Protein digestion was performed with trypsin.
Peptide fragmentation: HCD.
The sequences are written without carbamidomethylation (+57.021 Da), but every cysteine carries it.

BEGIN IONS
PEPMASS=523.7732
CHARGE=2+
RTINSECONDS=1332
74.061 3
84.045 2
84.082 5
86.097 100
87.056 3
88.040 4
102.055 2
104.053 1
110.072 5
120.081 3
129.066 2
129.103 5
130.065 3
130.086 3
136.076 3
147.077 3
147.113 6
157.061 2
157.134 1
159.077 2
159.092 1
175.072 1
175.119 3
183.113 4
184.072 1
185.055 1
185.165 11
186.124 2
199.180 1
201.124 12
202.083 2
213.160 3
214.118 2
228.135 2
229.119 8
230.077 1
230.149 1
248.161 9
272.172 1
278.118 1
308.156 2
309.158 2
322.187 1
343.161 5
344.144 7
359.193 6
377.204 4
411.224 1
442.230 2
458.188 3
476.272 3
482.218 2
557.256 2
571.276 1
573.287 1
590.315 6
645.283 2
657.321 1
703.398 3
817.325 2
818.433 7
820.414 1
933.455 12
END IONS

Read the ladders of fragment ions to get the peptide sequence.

The neutral mass is 1045.532 Da for the 2+ precursor at m/z 523.7732.

y ladder, starting at 19.018 for water plus a proton, read from the C-terminus:
y1 147.113: +128.095 = K
y2 248.161: +101.048 = T
y3 377.204: +129.043 = E
y4 476.272: +99.068 = V
y5 590.315: +114.043 = N
y6 703.398: +113.083 = L/I
y7 818.433: +115.035 = D
y8 933.455: +115.022 = D
From the final y ion to the whole peptide (MH+): 113.08 = L/I

b ladder as read from the N-terminus, with a proton (1.007) as the base:
b2 229.119: +228.112 = a gap consistent with D + L/I, or E + V, or M + P
b3 344.144: +115.025 = D
b5 571.276: +227.132 = a gap consistent with A + R, or L/I + N, or Q + V

The matching sequence is IDDINVETK, which has a calculated mass of 1045.529 Da. The steps do not tell L from I, so the letters chosen there are not shown by the ladders.

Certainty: near certain
Fragment assignments: y1+ at 147.113, y2+ at 248.161, y3+ at 377.204, y4+ at 476.272, y5+ at 590.315, y6+ at 703.398, y7+ at 818.433, y8+ at 933.455, b2+ at 229.119, b3+ at 344.144, b5+ at 571.276, y1-H2O+ at 129.103, y1-NH3+ at 130.086, y2-H2O+ at 230.149, y3-H2O+ at 359.193, y5-NH3+ at 573.287, a2+ at 201.124, int NV-CO at 186.124, int NV at 214.118, int IN at 228.135, int DIN at 343.161, int DINV at 442.230, int DDIN at 458.188, imm T at 74.061, imm E-H2O at 84.045, imm K-NH3 at 84.082, imm L/I at 86.097, imm N at 87.056, imm D at 88.040, imm E at 102.055